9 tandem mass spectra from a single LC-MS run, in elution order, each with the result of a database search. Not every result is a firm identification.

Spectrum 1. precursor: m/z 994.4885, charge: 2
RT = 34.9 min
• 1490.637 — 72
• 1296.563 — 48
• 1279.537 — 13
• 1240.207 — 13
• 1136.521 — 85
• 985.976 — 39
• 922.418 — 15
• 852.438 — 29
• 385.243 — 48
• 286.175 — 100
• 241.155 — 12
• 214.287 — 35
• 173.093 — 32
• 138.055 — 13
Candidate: TAIVIGHC[+57.0215]PEGGQQGSLNK + a sodium ion in place of a proton (+21.982 Da) (site open) (0.40)
Ions assigned:
ion	m/z
b2	173.093
b3	286.175
b4	385.243
b8	852.438
p-NH3(2+)	985.976
y11	1136.521
y12-NH3	1279.537
y12	1296.563
y14	1490.637

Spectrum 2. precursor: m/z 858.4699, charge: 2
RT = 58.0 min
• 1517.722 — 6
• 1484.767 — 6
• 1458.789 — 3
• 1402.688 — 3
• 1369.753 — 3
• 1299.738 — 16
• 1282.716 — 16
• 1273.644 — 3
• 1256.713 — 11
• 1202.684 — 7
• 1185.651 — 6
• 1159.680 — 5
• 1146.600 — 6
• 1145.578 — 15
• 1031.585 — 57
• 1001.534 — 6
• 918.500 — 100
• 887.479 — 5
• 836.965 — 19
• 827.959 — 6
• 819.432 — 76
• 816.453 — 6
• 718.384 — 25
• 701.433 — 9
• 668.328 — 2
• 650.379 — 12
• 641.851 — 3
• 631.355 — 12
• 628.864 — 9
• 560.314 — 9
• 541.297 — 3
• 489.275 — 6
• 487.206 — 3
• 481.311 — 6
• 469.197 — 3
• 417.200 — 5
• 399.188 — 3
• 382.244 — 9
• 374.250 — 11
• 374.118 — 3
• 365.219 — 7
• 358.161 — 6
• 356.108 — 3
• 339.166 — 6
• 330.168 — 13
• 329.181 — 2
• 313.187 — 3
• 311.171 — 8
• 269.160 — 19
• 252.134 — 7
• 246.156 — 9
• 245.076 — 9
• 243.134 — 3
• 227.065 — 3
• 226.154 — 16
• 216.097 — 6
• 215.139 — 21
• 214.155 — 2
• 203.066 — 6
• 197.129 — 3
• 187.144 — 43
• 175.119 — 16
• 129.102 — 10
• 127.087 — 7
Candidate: TLDSPK[+43.0058]IVTSASNIAR (0.90)
Mods: carbamylation on K6; Precursor mass error: +2.3 ppm
Ions assigned:
ion	m/z
y1	175.119
a2	187.144
b2-H2O	197.129
DS internal	203.066
b2	215.139
y2	246.156
PK[+43.0058] internal	269.160
b3	330.168
PK[+43.0058]I internal	382.244
b4-H2O	399.188
b4	417.200
PK[+43.0058]IV internal	481.311
y5	560.314
y6	631.355
y12(2+)	650.379
b6-NH3	668.328
y7	718.384
y8	819.432
y9	918.500
y10	1031.585
y11-NH3	1185.651
y11	1202.684
y12-NH3	1282.716
y12	1299.738
y13-NH3	1369.753
y14-NH3	1484.767

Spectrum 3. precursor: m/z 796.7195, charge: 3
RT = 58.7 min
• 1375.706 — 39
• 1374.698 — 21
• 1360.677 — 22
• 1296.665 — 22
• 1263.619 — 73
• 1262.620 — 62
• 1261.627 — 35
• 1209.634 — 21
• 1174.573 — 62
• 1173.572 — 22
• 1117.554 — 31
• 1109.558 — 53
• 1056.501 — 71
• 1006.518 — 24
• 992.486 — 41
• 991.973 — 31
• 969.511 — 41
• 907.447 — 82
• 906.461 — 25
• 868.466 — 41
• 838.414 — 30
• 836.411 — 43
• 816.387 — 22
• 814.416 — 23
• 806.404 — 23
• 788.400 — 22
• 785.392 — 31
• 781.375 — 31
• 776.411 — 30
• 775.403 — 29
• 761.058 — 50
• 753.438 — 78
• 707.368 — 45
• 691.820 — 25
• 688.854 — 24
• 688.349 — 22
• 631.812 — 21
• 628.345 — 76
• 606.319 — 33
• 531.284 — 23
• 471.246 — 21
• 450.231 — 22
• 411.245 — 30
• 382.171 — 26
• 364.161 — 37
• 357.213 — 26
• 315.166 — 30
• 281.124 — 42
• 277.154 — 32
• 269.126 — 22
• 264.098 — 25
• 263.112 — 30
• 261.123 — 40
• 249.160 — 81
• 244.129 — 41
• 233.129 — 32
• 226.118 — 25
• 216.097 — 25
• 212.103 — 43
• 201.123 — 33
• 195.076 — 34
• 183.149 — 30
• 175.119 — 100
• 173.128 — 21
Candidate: YLEGNHLIYEQVAETGVSSTR, carrying a sodium ion in place of a proton (+21.982 Da) at an undetermined site (0.90)
Ions assigned:
ion	m/z
y1	175.119
GVS-H2O internal	226.118
GVS internal	244.129
a2	249.160
b2	277.154
y4	450.231
y5-H2O	531.284
y6	606.319
b11(2+)	691.820
y7	707.368
y14(2+)	781.375
y8	836.411
y9	907.447
y18(2+)	991.973
y10	1006.518
y19(2+)	1056.501
y11-NH3	1117.554

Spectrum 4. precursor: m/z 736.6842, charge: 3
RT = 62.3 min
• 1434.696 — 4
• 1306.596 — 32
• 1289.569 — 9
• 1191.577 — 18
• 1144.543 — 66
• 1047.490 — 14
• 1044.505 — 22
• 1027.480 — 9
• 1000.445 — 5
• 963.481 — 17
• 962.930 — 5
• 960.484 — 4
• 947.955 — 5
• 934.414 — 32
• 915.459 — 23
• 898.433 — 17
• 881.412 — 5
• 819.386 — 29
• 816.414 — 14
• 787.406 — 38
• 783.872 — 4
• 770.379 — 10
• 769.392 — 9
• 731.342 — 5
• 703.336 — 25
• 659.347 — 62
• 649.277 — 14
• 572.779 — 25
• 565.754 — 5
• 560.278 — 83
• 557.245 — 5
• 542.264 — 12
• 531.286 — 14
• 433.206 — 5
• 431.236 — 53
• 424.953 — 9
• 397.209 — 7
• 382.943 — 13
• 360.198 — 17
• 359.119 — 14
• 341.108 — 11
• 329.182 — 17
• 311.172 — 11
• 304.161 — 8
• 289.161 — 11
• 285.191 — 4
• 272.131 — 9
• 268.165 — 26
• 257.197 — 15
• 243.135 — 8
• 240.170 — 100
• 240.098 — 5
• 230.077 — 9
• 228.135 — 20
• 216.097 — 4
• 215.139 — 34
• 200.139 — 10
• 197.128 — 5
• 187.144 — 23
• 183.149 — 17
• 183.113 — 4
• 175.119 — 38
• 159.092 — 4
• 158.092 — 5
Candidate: K[+43.0058]LENDMKDFEQQVEAANR (0.60); [+43.0058]-KLENDMKDFEQQVEAANR (0.20); KLENDMK[+43.0058]DFEQQVEAANR (0.05)
Ions assigned for the leading candidate:
ion	m/z
y1-NH3	158.092
y1	175.119
QV-CO internal	200.139
LE-CO internal	215.139
QV internal	228.135
ND internal	230.077
LE internal	243.135
a2	257.197
b2-NH3	268.165
y2-NH3	272.131
b2	285.191
y2	289.161
END-H2O internal	341.108
END internal	359.119
y3	360.198
b3-NH3	397.209
y4	431.236
y5-H2O	542.264
y5	560.278
y6	659.347
y7-H2O	769.392
y7-NH3	770.379
y7	787.406
y8-NH3	898.433
y8	915.459
b8-NH3	1000.445
y9-NH3	1027.480
y9	1044.505
y10	1191.577
y11-NH3	1289.569
y11	1306.596
y12	1434.696

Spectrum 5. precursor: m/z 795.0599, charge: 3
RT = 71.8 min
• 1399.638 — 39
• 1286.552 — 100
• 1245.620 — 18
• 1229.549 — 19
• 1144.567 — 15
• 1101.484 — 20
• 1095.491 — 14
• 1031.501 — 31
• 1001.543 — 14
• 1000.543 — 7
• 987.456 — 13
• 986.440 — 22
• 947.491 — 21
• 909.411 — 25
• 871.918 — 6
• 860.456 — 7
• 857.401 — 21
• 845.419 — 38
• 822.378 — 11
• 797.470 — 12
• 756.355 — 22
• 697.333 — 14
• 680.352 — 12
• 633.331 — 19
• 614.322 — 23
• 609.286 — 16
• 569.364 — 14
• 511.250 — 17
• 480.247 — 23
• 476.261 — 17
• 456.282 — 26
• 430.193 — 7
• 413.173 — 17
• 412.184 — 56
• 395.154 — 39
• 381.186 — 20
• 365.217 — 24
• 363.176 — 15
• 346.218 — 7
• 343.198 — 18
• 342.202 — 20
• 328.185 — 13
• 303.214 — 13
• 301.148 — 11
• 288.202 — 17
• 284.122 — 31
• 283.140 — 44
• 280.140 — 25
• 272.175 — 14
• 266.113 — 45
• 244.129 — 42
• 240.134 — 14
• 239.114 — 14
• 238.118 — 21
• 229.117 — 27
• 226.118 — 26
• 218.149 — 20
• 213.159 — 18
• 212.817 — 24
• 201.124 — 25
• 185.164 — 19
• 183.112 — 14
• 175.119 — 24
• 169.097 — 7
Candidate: EK[+43.0058]EVIVDKIGGADETFEDFAK (0.90)
Mods: carbamylation on K2; Precursor mass error: -0.5 ppm
Ions assigned:
ion	m/z
y3(2+)	183.112
VI-CO internal	185.164
y2-NH3	201.124
VI internal	213.159
y2	218.149
EV internal	229.117
DK internal	244.129
b2-H2O	283.140
b2-NH3	284.122
b2	301.148
IVD internal	328.185
EVI internal	342.202
VDK internal	343.198
y3	365.217
b3-H2O	412.184
b3	430.193
IVDK internal	456.282
y4	480.247
b4-H2O	511.250
y5	609.286
b12-NH3(2+)	633.331
y6	756.355
y7	857.401
y8	986.440
y9	1101.484
y12	1286.552
y13	1399.638

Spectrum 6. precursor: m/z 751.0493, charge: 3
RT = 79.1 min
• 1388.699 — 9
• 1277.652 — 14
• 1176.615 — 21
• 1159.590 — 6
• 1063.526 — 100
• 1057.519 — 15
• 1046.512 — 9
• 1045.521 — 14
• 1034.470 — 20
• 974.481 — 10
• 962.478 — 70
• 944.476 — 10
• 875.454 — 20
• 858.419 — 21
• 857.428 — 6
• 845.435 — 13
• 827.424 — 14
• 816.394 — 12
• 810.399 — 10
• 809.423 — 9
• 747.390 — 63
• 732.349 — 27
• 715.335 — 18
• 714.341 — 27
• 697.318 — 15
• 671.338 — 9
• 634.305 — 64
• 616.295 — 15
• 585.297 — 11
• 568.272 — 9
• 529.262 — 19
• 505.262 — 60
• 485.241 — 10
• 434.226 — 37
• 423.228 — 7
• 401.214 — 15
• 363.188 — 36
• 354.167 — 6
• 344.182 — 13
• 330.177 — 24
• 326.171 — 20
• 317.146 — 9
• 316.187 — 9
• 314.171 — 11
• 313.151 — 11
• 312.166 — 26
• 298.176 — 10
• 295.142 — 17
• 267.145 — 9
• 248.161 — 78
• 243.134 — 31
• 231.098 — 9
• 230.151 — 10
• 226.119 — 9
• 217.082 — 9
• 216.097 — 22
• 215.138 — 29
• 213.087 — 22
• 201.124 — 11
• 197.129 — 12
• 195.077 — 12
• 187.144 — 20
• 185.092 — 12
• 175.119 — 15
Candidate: ASK[+43.0058]ATTELETLTSQLEAADTK (0.90)
Mods: carbamylation on K3; Precursor mass error: +1.5 ppm
Ions assigned:
ion	m/z
TL-CO internal	187.144
TL-H2O internal	197.129
TE-H2O internal	213.087
TL internal	215.138
SQ internal	216.097
DT internal	217.082
y2-H2O	230.151
TE internal	231.098
EL internal	243.134
y2	248.161
TLT-H2O internal	298.176
b3-H2O	312.166
b3-NH3	313.151
LEA internal	314.171
TLT internal	316.187
TSQ internal	317.146
TEL-H2O internal	326.171
b3	330.177
TEL internal	344.182
y3	363.188
b4	401.214
y4	434.226
b5-NH3	485.241
y5	505.262
b10-H2O(2+)	529.262
b6-H2O	585.297
y6-H2O	616.295
y6	634.305
b7-H2O	714.341
b7	732.349
y7	747.390
b15(2+)	809.423
b8-H2O	827.424
b8	845.435
y8-H2O	857.428
y8-NH3	858.419
y8	875.454
y9-H2O	944.476
y9	962.478
b9	974.481
y10-H2O	1045.521
y10-NH3	1046.512
b10-H2O	1057.519
y10	1063.526
y11-NH3	1159.590
y11	1176.615
y12	1277.652
y13-H2O	1388.699

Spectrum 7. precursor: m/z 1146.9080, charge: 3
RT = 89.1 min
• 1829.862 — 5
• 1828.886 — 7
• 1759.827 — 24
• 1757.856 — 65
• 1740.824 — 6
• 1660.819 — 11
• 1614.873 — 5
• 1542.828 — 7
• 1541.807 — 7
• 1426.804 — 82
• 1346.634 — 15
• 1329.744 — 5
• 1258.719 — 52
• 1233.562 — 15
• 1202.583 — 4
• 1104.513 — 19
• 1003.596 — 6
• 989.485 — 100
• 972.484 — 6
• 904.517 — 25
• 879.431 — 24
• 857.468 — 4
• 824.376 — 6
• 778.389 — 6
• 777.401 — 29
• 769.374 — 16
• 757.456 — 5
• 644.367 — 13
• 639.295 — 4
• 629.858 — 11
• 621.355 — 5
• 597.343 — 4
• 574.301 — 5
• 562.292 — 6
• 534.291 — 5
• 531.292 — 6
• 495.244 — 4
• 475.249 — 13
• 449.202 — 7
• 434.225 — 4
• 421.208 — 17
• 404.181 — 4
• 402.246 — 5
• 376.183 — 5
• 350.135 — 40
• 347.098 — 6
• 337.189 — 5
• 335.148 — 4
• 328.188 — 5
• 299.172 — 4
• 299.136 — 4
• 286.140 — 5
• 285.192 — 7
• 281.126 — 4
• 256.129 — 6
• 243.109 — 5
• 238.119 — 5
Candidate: YADVLFDVLFAGGQLAPGGSILEDPDQSKVC[+57.0215]R with an M+1 precursor (0.90)
Mods: carbamidomethylation on C31
Ions assigned:
ion	m/z
GGQ internal	243.109
ADV internal	286.140
PGGS internal	299.136
GQL internal	299.172
DVL internal	328.188
y2	335.148
b3	350.135
a4	421.208
y3	434.225
b4	449.202
y8(2+)	495.244
a5	534.291
b5	562.292
y6	777.401
b7	824.376
y16(2+)	879.431
y8	989.485
y9	1104.513
y10	1233.562
y11	1346.634
y15	1660.819
y16-NH3	1740.824
y16	1757.856
y17	1828.886

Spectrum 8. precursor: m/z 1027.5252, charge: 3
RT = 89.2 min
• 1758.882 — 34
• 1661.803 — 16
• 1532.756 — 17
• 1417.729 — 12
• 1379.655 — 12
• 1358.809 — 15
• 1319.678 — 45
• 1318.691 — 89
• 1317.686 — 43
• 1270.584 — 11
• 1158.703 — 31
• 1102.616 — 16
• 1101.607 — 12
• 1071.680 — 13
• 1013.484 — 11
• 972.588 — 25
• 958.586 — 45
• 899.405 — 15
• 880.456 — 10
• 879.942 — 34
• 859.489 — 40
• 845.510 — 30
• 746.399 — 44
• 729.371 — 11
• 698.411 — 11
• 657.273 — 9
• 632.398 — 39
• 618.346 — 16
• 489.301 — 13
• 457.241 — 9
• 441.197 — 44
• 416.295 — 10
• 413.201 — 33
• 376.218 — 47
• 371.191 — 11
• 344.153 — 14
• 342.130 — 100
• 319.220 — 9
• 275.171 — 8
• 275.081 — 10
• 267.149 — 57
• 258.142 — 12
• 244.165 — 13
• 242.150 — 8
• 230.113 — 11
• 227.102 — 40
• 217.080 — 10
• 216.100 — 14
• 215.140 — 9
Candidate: SQQIEGLSEAYC[+57.0215]NLESLSIINVGLTTLK (0.90)
Mods: carbamidomethylation on C12; Precursor mass error: -6.8 ppm
Ions assigned:
ion	m/z
b2	216.100
b3	344.153
b4	457.241
y6	632.398
y8	845.510
y9	958.586
y10	1071.680
y11	1158.703
y13	1358.809

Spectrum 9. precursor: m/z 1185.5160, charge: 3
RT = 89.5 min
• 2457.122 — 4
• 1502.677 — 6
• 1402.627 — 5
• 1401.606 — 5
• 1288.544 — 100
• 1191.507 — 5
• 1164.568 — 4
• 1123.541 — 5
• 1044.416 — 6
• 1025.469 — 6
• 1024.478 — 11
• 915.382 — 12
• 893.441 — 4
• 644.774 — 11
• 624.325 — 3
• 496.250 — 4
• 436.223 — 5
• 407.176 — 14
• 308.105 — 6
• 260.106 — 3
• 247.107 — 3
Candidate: FC[+57.0215]VLDDDYIGDEFIGQ[+0.9840]YTIPFEC[+57.0215]MQTGYR with an M+1 precursor (0.45); FC[+57.0215]VLDDDYIGDEFIGQYTIPFEC[+57.0215]MQTGYR with an M+2 precursor (0.45)
Ions assigned for the leading candidate:
ion	m/z
C[+57.0215]V internal	260.106
b2	308.105
b3	407.176
y4	496.250
y10(2+)	644.774
y7	915.382
y8	1044.416
y9	1191.507
y10	1288.544
y11	1401.606
y23(2+)	1402.627
y12	1502.677

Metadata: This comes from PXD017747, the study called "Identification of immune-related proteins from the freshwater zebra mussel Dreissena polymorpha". Species sampled: Dreissena polymorpha. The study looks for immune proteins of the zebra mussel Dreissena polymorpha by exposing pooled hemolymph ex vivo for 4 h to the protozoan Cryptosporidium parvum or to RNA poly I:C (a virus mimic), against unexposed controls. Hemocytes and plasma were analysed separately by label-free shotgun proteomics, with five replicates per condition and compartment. Proteins were digested with trypsin. For these measurements the instrument was Q Exactive HF.